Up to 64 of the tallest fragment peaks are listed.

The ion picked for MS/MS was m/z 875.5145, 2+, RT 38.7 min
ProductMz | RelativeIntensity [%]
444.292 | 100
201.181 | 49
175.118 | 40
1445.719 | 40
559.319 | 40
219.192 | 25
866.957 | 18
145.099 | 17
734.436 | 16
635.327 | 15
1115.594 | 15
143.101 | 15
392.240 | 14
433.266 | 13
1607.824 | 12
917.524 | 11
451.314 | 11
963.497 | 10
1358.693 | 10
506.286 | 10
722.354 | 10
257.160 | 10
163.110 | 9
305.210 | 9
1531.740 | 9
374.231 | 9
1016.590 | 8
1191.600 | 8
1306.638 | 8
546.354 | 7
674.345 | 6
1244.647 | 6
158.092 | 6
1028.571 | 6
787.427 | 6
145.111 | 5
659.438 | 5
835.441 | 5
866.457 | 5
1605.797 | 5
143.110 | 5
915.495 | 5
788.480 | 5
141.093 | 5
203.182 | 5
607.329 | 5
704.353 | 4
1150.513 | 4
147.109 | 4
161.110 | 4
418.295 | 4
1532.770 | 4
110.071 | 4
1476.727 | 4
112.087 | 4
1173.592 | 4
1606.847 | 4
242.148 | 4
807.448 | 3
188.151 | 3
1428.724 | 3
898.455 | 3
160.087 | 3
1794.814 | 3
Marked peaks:
y1 451.314
y4 734.436
b1 433.266
b2 546.354
b3 659.438
b4 788.480
b5 917.524
b6 1016.590
intact tag 305.210
Candidates, best first: {"[iTRAQ8plex]-QLLEEVPGEK[iTRAQ8plex]": 0.90}
Backbone bonds with an ion: 7 of 9
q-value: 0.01
Order not fixed by the main ion series: P7-E9

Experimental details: The biological source of the sample is Penaeus vannamei. Sample details: material: hepatopancreas; treatment: white spot syndrome virus infection; time: 12 h post infection. Proteolysis: trypsin. Instrument of acquisition: Q Exactive HF.